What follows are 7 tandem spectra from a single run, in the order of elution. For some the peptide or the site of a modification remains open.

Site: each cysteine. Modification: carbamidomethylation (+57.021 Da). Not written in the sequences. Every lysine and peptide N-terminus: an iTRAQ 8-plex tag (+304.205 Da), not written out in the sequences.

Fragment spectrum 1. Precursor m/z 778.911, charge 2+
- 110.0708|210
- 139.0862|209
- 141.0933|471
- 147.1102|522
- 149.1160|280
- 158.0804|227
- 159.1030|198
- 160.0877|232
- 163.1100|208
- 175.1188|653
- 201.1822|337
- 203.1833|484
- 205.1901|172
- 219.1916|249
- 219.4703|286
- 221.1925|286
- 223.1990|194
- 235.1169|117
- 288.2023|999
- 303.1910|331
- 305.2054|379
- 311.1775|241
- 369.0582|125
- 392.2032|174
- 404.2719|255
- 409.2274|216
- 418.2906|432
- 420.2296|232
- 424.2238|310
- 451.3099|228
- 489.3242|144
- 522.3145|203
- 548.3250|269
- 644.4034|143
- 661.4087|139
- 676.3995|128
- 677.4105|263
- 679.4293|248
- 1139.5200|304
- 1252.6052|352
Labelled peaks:
* 175.1188 = y1
* 409.2274 = y3
* 522.3145 = y4
* 1139.5200 = y9
* 418.2906 = b1
* 489.3242 = b2
* 392.2032 = y3-NH3
* 110.0708 = imm. H
Leading candidate: IAQCEELPHR (prob. 0.99)
Backbone bonds with an ion: 5 of 9
Observed mass: 1555.807 Da
Peptide ends: one end was not made by the enzyme

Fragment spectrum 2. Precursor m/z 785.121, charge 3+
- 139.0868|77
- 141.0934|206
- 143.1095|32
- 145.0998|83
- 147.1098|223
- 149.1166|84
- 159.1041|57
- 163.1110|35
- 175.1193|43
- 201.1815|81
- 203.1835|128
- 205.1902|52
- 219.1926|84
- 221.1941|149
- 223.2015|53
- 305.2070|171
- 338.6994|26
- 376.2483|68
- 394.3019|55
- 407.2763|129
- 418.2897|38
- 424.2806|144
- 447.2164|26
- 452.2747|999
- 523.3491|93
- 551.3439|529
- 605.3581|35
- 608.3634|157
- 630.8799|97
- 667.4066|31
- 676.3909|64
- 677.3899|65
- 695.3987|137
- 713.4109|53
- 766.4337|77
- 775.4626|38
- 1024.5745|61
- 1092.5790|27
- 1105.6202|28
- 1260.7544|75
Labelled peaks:
* 175.1193 = y1
* 1260.7544 = y9
* 630.8799 = y9^2
* 695.3987 = y10^2
* 376.2483 = b1
* 605.3581 = b4
* 676.3909 = b5
* 775.4626 = b6
* 1092.5790 = b9
* 677.3899 = b5 isotope
Leading candidate: AGTAAVTSEPSGVEALKR via the M+1 peak (prob. 0.90)
Backbone bonds with an ion: 7 of 17
Observed mass: 2352.341 Da (M+1 peak)

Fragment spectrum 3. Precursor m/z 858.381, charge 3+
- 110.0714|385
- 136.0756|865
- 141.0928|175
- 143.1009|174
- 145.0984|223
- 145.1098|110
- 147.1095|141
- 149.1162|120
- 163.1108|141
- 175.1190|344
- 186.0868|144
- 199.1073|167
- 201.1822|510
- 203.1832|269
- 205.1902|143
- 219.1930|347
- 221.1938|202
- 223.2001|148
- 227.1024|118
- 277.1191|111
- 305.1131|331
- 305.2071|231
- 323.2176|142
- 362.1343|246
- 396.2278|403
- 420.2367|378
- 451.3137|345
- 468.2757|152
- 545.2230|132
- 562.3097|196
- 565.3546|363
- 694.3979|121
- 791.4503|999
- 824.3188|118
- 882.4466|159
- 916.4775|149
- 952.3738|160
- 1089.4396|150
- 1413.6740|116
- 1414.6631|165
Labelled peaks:
* 175.1190 = y1
* 824.3188 = y7
* 952.3738 = y8
* 1089.4396 = y9
* 545.2230 = y9^2
* 468.2757 = b1
* 916.4775 = b5
* 110.0714 = imm. H
* 136.0756 = imm. Y
Leading candidate: YGLYDFEYEHQCQ(+0.98)GTSDR (prob. 0.70)
Observed mass: 2572.121 Da

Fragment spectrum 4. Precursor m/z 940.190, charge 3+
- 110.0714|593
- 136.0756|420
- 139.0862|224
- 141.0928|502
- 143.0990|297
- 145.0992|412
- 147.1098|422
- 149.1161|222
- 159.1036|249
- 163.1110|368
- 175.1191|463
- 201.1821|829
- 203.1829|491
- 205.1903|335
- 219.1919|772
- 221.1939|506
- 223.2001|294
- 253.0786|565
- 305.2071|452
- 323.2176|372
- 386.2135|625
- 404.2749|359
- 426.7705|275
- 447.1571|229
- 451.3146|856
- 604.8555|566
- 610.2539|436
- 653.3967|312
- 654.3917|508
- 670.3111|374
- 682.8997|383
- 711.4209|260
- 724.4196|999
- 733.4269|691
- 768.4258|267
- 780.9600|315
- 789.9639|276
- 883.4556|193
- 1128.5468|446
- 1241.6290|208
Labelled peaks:
* 451.3146 = y1
* 653.3967 = y3
* 768.4258 = y4
* 426.7705 = b2^2
* 604.8555 = b5^2
* 654.3917 = b6^2
* 682.8997 = b7^2
* 733.4269 = b8^2
* 789.9639 = b9^2
* 724.4196 = b8-H2O^2
* 780.9600 = b9-H2O^2
Leading candidate: KDLNEVGTIIGTSNDAMK (prob. 0.99)
Backbone bonds with an ion: 9 of 17
Source protein: Kinesin-like protein (C7M84_001927, A0A423TSE4)
Observed mass: 2817.548 Da
Peptide ends: one end was not made by the enzyme

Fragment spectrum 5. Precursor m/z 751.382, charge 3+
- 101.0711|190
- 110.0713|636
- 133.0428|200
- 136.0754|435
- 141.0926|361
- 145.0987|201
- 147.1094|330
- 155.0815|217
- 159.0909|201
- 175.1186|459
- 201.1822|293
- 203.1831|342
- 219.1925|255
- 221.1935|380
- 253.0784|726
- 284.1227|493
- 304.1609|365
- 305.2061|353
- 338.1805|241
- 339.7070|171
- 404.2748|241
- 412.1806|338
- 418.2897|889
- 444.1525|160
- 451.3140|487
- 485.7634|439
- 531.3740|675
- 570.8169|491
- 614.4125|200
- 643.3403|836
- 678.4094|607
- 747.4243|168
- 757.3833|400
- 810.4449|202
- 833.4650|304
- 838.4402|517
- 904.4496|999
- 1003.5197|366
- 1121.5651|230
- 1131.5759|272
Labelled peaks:
* 175.1186 = y1
* 304.1609 = y2
* 643.3403 = y5
* 757.3833 = y6
* 904.4496 = y7
* 1003.5197 = y8
* 1131.5759 = y9
* 531.3740 = b2
* 678.4094 = b3
* 838.4402 = b4
* 1121.5651 = b7
* 614.4125 = b3-CH4SO
* 810.4449 = a4
* 155.0815 = int. PG
* 284.1227 = int. PGE
* 412.1806 = int. PGEQ
* 444.1525 = int. CPGE
* 101.0711 = imm. Q
* 133.0428 = imm. C(cam)
Leading candidate: LLM(+15.99)CPGEQVFNPIEER (prob. 0.99)
Backbone bonds with an ion: 10 of 15
Source protein: Chitin-binding type-2 domain-containing protein (C7M84_001324, A0A3R7MLF6)
Observed mass: 2251.124 Da
Peptide ends: one end was not made by the enzyme

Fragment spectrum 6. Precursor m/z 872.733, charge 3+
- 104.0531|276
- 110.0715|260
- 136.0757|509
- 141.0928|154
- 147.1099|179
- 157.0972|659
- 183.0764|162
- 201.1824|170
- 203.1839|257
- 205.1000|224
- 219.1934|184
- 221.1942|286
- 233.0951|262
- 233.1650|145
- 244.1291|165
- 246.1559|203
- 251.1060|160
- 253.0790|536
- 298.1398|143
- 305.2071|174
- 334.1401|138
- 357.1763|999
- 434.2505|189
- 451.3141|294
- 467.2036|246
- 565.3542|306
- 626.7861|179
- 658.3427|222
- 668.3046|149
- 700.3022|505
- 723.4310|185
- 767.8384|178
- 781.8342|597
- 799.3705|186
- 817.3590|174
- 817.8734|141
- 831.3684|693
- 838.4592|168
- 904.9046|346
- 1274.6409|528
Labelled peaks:
* 251.1060 = y2
* 434.2505 = b1
* 658.3427 = b3
* 626.7861 = b8^2
* 700.3022 = b9^2
* 781.8342 = b10^2
* 831.3684 = b11^2
* 904.9046 = b12^2
* 233.0951 = y2-H2O
* 334.1401 = y3-H2O
* 104.0531 = imm. M
* 110.0715 = imm. H
* 136.0757 = imm. Y
Leading candidate: ESHPHDMNM(+15.99)YVFIEDVTMT (prob. 0.80); alternatively ESHPHDM(+15.99)NMYVFIEDVTMT (prob. 0.10)
Observed mass: 2615.177 Da

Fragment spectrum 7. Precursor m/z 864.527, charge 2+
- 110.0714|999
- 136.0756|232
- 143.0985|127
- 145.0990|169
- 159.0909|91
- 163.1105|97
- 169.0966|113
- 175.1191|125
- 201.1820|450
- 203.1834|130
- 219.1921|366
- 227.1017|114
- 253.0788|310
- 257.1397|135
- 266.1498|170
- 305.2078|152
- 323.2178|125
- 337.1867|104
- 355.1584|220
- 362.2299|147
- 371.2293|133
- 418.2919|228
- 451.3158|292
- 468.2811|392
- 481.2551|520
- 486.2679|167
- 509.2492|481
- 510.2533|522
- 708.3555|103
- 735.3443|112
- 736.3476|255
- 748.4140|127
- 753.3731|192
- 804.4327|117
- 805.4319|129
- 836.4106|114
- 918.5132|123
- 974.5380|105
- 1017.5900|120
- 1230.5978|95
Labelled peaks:
* 451.3158 = y1
* 362.2299 = b1
* 748.4140 = b5
* 805.4319 = b6
* 918.5132 = b7
* 1017.5900 = b8
Leading candidate: GLSADGIVLFK (prob. 0.85)
Backbone bonds with an ion: 6 of 10
Observed mass: 1727.039 Da
Peptide ends: one end was not made by the enzyme

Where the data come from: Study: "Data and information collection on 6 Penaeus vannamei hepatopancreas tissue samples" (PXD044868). The sample originates from Penaeus vannamei. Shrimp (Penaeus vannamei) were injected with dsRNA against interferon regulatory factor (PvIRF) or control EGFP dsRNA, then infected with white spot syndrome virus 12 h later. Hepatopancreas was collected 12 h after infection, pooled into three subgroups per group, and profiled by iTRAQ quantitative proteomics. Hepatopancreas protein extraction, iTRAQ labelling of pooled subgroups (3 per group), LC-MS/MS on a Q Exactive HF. Experimental condition: material: hepatopancreas; treatment: white spot syndrome virus infection; time: 12 h post infection. Peptides were generated by digestion with trypsin. MS instrument: Q Exactive HF.